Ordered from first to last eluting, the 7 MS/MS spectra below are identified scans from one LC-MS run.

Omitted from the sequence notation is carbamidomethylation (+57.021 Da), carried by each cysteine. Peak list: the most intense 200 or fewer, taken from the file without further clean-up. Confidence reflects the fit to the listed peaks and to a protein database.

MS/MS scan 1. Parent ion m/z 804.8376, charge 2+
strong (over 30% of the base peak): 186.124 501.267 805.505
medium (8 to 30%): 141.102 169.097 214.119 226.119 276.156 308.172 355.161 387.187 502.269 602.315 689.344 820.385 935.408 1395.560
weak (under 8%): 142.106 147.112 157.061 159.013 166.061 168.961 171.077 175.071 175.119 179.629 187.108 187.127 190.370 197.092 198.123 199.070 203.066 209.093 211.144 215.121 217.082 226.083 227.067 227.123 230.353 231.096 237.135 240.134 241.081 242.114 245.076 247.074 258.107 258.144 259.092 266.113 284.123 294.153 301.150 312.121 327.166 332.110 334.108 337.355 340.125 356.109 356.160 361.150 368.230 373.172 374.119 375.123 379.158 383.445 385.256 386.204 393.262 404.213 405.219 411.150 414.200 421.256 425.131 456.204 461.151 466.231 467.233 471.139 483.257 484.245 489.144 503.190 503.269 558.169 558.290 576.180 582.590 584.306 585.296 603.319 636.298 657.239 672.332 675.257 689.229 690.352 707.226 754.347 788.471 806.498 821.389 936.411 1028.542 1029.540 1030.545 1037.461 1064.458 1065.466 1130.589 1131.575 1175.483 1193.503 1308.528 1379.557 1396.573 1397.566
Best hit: NVSDEEDMSTPQEK (confidence 0.99)
Peak labels: 147.11 -> y1 +K, 276.16 -> y2 +E, 404.21 -> y3 +Q, 501.27 -> y4 +P, 602.32 -> y5 +T, 689.34 -> y6 +S, 820.39 -> y7 +M, 935.41 -> y8 +D, 1064.46 -> y9 +E, 1193.50 -> y10 +E, 1308.53 -> y11 +D, 1395.56 -> y12 +S, 214.12 -> b2 +NV, 301.15 -> b3 +S, 258.14 -> y2-H2O, 386.20 -> y3-H2O, 387.19 -> y3-NH3, 483.26 -> y4-H2O, 484.25 -> y4-NH3, 584.31 -> y5-H2O, 585.30 -> y5-NH3, 1175.48 -> y10-H2O, 197.09 -> b2-NH3, 284.12 -> b3-NH3, 657.24 -> b6-NH3, 186.12 -> a2, 169.10 -> VS-H2O internal, 175.07 -> SD-CO internal, 187.11 -> VS internal, 198.12 -> PQ-CO internal, 203.07 -> SD internal, 217.08 -> DE-CO internal, 226.12 -> PQ internal, 227.07 -> DE-H2O internal, 231.10 -> EE-CO internal, 241.08 -> EE-H2O internal, 245.08 -> DE internal, 247.07 -> DM internal, 258.11 -> QE internal, 259.09 -> EE internal, 327.17 -> TPQ internal, 332.11 -> SDE internal, 334.11 -> DMS internal, 355.16 -> PQE internal, 356.11 -> DEE-H2O internal, 374.12 -> DEE internal, 414.20 -> STPQ internal, 461.15 -> SDEE internal, 489.14 -> DEED internal, 187.13 -> a2 isotope, 215.12 -> b2 isotope, 227.12 -> PQ internal isotope, 375.12 -> DEE internal isotope, 405.22 -> y3 isotope, 502.27 -> y4 isotope, 503.27 -> y4 2nd isotope, 603.32 -> y5 isotope, 690.35 -> y6 isotope, 821.39 -> y7 isotope, 936.41 -> y8 isotope, 1065.47 -> y9 isotope, 1396.57 -> y12 isotope, 1397.57 -> y12 2nd isotope

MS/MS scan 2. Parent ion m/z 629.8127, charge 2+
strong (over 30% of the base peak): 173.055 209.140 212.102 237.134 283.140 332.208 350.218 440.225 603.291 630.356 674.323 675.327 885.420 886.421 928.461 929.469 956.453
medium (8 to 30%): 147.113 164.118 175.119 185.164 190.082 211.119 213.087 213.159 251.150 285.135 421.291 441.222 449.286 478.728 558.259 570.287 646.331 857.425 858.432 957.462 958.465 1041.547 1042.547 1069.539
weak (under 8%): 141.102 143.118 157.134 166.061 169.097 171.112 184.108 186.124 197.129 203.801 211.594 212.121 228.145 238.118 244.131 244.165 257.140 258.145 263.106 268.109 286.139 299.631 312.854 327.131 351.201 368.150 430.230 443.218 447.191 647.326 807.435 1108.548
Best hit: ARPDYAPNALGN (confidence 0.99)
Peak labels: 190.08 -> y2 +GN, 228.15 -> b2 +AR, 440.23 -> b4 +PD, 603.29 -> b5 +Y, 674.32 -> b6 +A, 885.42 -> b8 +PN, 443.22 -> b8++, 956.45 -> b9 +A, 478.73 -> b9++, 1069.54 -> b10 +L, 173.06 -> y2-NH3, 211.12 -> b2-NH3, 1108.55 -> b11-H2O, 646.33 -> a6, 857.43 -> a8, 928.46 -> a9, 1041.55 -> a10, 283.14 -> APN internal, 212.12 -> b2-NH3 isotope, 675.33 -> b6 isotope, 858.43 -> a8 isotope, 886.42 -> b8 isotope, 929.47 -> a9 isotope, 957.46 -> b9 isotope, 958.47 -> b9 2nd isotope, 1042.55 -> a10 isotope

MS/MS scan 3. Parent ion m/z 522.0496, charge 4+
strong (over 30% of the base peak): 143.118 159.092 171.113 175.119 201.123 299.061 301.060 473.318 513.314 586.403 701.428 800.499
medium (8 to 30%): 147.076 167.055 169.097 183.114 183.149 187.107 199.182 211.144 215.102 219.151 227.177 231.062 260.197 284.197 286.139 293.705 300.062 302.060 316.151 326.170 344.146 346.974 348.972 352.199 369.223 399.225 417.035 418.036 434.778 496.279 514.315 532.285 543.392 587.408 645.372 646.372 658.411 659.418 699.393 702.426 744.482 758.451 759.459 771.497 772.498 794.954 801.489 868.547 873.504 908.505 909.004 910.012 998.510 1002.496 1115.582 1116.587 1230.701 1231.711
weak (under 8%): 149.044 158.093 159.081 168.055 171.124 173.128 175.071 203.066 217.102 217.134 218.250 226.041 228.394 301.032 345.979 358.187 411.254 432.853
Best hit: AVVDLSNRPFSVVDLGLKR (confidence 0.90)
Peak labels: 175.12 -> y1 +R, 473.32 -> y4 +GLK, 586.40 -> y5 +L, 293.71 -> y5++, 701.43 -> y6 +D, 800.50 -> y7 +V, 908.51 -> y16++, 171.11 -> b2 +AV, 158.09 -> y1-NH3, 143.12 -> a2, 284.20 -> LGL internal, 286.14 -> DLG internal, 316.15 -> DLS internal, 399.23 -> DLGL internal, 587.41 -> y5 isotope, 702.43 -> y6 isotope, 909.00 -> y16++ isotope

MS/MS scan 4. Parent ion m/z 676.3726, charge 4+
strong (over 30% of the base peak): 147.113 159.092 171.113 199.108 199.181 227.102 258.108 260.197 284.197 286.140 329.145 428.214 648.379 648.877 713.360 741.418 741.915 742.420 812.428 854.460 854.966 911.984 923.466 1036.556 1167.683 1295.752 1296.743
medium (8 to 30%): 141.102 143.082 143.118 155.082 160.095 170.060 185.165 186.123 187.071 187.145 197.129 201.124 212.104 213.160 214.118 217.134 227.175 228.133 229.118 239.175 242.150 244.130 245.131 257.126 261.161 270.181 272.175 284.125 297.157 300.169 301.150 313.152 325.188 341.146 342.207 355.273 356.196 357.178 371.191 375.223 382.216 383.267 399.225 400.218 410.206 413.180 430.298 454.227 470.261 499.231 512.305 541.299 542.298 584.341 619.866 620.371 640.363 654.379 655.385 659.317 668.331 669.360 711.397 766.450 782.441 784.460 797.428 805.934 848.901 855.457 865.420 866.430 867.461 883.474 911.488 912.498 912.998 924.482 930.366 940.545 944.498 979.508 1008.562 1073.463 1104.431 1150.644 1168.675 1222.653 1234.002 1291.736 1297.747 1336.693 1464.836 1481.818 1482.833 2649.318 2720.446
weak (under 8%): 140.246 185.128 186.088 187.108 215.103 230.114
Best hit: AADAVLLGAVGGPEWGAGAVRPEQGLLK (confidence 0.99)
Peak labels: 147.11 -> y1 +K, 260.20 -> y2 +L, 187.15 -> y3++ +L, 430.30 -> y4 +G, 784.46 -> y7 +PEQ, 940.55 -> y8 +R, 1167.68 -> y11 +GAV, 584.34 -> y11++, 619.87 -> y12++ +A, 1295.75 -> y13 +G, 648.38 -> y13++, 1481.82 -> y14 +W, 741.42 -> y14++, 805.93 -> y15++ +E, 854.46 -> y16++ +P, 911.49 -> y18++ +GG, 143.08 -> b2 +AA, 258.11 -> b3 +D, 329.15 -> b4 +A, 428.21 -> b5 +V, 541.30 -> b6 +L, 654.38 -> b7 +L, 711.40 -> b8 +G, 782.44 -> b9 +A, 355.27 -> y3-H2O, 766.45 -> y7-H2O, 1150.64 -> y11-NH3, 797.43 -> y15-NH3++, 410.21 -> b5-H2O, 230.11 -> a3, 301.15 -> a4, 400.22 -> a5, 186.09 -> GAG internal, 212.10 -> GGP internal, 214.12 -> VGG internal, 228.13 -> GAV internal, 242.15 -> LGA internal, 257.13 -> GAGA internal, 284.13 -> GPE internal, 284.20 -> AVL internal, 286.14 -> DAV internal, 341.15 -> GGPE internal, 357.18 -> ADAV internal, 383.27 -> VLLG internal, 399.23 -> DAVL internal, 413.18 -> PEW internal, 159.09 -> W immonium, 160.10 -> W immonium isotope, 542.30 -> b6 isotope, 620.37 -> y12++ isotope, 648.88 -> y13++ isotope, 741.92 -> y14++ isotope, 742.42 -> y14++ 2nd isotope, 854.97 -> y16++ isotope, 911.98 -> y18++ isotope, 1482.83 -> y14 isotope

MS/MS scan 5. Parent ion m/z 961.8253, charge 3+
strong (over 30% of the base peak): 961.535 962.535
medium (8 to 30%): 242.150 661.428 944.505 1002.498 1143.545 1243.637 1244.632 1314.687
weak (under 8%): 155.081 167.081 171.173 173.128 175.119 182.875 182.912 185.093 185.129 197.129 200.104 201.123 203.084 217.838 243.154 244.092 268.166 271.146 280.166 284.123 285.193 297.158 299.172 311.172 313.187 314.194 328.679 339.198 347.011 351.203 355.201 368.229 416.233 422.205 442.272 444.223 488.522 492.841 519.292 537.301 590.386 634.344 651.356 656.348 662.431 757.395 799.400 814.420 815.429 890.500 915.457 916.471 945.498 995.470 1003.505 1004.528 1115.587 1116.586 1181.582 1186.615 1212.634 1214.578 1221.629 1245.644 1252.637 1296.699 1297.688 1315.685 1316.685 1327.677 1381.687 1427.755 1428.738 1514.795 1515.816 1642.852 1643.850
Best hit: AGLAMPSLGSINEQSIAGAISTGTHGSSLR (confidence 0.99)
Peak labels: 175.12 -> y1 +R, 519.29 -> y5, 656.35 -> y6 +H, 328.68 -> y6++, 757.40 -> y7 +T, 814.42 -> y8 +G, 915.46 -> y9 +T, 1002.50 -> y10 +S, 1115.59 -> y11 +I, 1186.62 -> y12 +A, 1243.64 -> y13 +G, 1314.69 -> y14 +A, 1427.76 -> y15 +I, 1514.80 -> y16 +S, 1642.85 -> y17 +Q, 242.15 -> b3 +AGL, 313.19 -> b4 +A, 444.22 -> b5 +M, 285.19 -> a4, 416.23 -> a5, 200.10 -> AGA internal, 243.15 -> b3 isotope, 815.43 -> y8 isotope, 1003.51 -> y10 isotope, 1116.59 -> y11 isotope, 1244.63 -> y13 isotope, 1245.64 -> y13 2nd isotope, 1315.69 -> y14 isotope, 1316.69 -> y14 2nd isotope, 1643.85 -> y17 isotope

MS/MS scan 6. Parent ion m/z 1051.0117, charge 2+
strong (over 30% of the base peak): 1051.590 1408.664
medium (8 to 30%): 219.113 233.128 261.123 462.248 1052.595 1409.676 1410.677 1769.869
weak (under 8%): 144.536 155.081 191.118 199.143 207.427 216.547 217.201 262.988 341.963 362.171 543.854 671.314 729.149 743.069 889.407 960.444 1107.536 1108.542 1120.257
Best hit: AFIPYTPGFFANSPEGMVR (confidence 0.90)
Peak labels: 462.25 -> y4, 889.41 -> y8, 960.44 -> y9 +A, 1107.54 -> y10 +F, 1408.66 -> y13 +PGF, 219.11 -> b2 +AF, 671.31 -> y6-NH3, 191.12 -> a2, 155.08 -> PG internal, 233.13 -> PY-CO internal, 261.12 -> PY internal, 362.17 -> PYT internal, 1108.54 -> y10 isotope, 1409.68 -> y13 isotope, 1410.68 -> y13 2nd isotope

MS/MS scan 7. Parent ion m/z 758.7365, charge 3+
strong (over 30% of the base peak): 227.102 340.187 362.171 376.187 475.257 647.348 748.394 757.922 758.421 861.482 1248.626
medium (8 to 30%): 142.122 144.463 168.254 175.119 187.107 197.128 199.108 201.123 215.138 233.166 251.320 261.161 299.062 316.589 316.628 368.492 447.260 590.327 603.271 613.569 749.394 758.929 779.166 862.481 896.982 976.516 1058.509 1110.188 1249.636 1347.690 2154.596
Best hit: IFDVIPELVGGSADLTGSNLTR (confidence 0.99)
Peak labels: 175.12 -> y1 +R, 590.33 -> y5, 647.35 -> y6 +G, 748.39 -> y7 +T, 861.48 -> y8 +L, 976.52 -> y9 +D, 1248.63 -> y13, 1347.69 -> y14 +V, 261.16 -> b2 +IF, 376.19 -> b3 +D, 475.26 -> b4 +V, 233.17 -> a2, 447.26 -> a4, 197.13 -> LT-H2O internal, 199.11 -> PE-CO internal, 215.14 -> LT internal, 227.10 -> PE internal, 340.19 -> IPE internal, 362.17 -> FDV internal, 749.39 -> y7 isotope, 862.48 -> y8 isotope, 1249.64 -> y13 isotope

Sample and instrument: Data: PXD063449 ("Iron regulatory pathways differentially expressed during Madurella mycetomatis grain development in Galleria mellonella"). Source organism: Madurella mycetomatis. Madurella mycetomatis grain formation was studied in a Galleria mellonella larval infection model by transcriptomics. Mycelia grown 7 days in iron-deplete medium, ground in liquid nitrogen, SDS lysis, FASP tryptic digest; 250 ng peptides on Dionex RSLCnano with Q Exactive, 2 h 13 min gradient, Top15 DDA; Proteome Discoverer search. Conditions of this sample: strain: MM55; material: mycelia; treatment: iron limitation; time: 7 days; medium: iron-deplete yeast nitrogen base with glucose and glutamine, pH 6.5; extract: SDS lysate, FASP tryptic digest. The digest was prepared with trypsin. Precursors were fragmented using HCD; instrument: Q Exactive.